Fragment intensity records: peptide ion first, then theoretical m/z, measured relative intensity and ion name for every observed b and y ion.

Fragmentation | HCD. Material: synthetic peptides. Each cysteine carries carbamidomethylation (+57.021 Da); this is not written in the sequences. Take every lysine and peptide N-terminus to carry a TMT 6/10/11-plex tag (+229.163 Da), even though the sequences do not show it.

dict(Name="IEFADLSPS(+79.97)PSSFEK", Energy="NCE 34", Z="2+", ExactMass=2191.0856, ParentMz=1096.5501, mz=[343.254,376.276,472.297,505.318,619.365,652.387,690.402,739.419,805.429,826.451,918.513,923.504,1005.545], height=[32,86,49,18,29,14,20,13,100,5,43,69,69], label=["b1","y1","b2","y2","b3","y3","b4","y4","b5","y5","b6","y6","b7"])

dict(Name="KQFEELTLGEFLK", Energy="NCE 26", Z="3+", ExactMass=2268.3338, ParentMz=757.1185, mz=[376.276,489.360,560.824,617.366,636.428,667.890,724.432,752.942,817.464,822.492,890.998,947.540], height=[25,25,25,50,25,75,100,50,75,75,50,25], label=["y1","y2","b5++","b6++","y3","b7++","b8++","b9++","b10++","y5","b11++","b12++"])

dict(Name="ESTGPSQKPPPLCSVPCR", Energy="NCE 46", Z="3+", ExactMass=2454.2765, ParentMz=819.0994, mz=[175.119,359.213,432.202,446.245,531.271,543.265,547.292,604.314,618.303,637.361,685.888,770.420,778.333,788.399,891.418,916.457,988.470,1085.523,1182.576], height=[66,100,84,50,23,22,44,72,22,66,15,12,29,18,11,35,36,41,84], label=["y1","b1","y3","b2","y4","y9++","b3","b4","y5","b8++","b9++","y11++","y6","b6","y7","b7","y8","y9","y10"])

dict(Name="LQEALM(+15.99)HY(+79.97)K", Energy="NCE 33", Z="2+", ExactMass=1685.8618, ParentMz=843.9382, mz=[343.254,376.276,471.313,600.355,619.305,671.393,756.364,784.477,903.400,931.512,1068.571,1087.521,1216.563,1311.601], height=[94,63,61,87,55,72,66,100,23,17,14,17,7,7], label=["b1","y1","b2","b3","y2","b4","y3","b5","y4","b6","b7","y6","y7","b8"])

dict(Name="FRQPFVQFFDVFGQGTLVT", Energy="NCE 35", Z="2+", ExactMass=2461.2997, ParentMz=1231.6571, mz=[219.134,377.239,533.340,661.398,713.895,771.409,820.943,894.477,905.519,922.988,987.017,1004.588,1015.528,1043.542,1066.052,1122.594,1132.646,1172.128,1279.715,1426.783,1541.810,1640.879,1787.947,1844.969], height=[3,3,6,6,7,100,27,14,5,11,15,11,15,4,12,3,8,1,5,3,21,4,2,2], label=["y2","b1","b2","b3","b9++","b10++","b11++","b12++","b5","b13++","b14++","b6","b15++","y18++","b16++","b17++","b7","b18++","b8","b9","b10","b11","b12","b13"])

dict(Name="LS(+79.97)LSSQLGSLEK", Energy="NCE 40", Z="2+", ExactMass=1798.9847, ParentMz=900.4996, mz=[343.254,376.276,505.318,618.402,705.434,762.456,875.540,1003.599,1090.631,1177.663,1290.747], height=[53,100,32,19,20,46,24,8,12,15,6], label=["b1","y1","y2","y3","y4","y5","y6","y7","y8","y9","y10"])

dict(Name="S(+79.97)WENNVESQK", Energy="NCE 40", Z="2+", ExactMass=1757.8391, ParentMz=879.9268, mz=[376.276,397.169,504.334,591.366,712.290,720.409,819.477,826.333,933.520,940.376,1047.563,1176.606,1362.685], height=[100,30,41,89,4,55,22,3,19,6,17,10,6], label=["y1","b1","y2","y3","b3","y4","y5","b4","y6","b5","y7","y8","y9"])

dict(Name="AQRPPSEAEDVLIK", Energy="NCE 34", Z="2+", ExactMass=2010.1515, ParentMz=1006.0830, mz=[301.207,376.276,489.360,585.367,602.444,655.831,701.512,705.365,761.907,816.539,818.449,995.547,1195.627,1310.654,1426.799,1522.806,1635.890], height=[6,100,34,41,19,18,58,20,25,10,17,18,12,58,25,15,14], label=["b1","y1","y2","b3","y3","b10++","y4","b11++","b12++","y5","b13++","b7","b9","b10","y11","b12","b13"])

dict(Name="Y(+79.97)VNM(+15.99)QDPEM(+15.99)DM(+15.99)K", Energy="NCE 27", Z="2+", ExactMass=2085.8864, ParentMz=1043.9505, mz=[376.276,473.200,523.311,572.268,638.338,686.311,785.373,833.347,961.405,1011.469,1076.432,1126.496,1302.527,1564.590], height=[8,15,31,12,4,10,5,4,8,83,100,6,5,7], label=["y1","b1","y2","b2","y3","b3","y4","b4","b5","y6","b6","y7","b8","b10"])

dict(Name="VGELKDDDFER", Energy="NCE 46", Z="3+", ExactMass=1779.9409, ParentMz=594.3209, mz=[175.119,226.119,304.162,329.239,386.260,451.230,493.326,515.303,550.839,566.257,608.353,628.387,633.830,665.866,681.284,726.862,796.311], height=[100,4,9,21,16,87,6,43,9,44,13,12,3,31,31,4,8], label=["y1","y3++","y2","b1","b2","y3","b5++","b3","b6++","y4","b7++","b4","y8++","b8++","y5","y10++","y6"])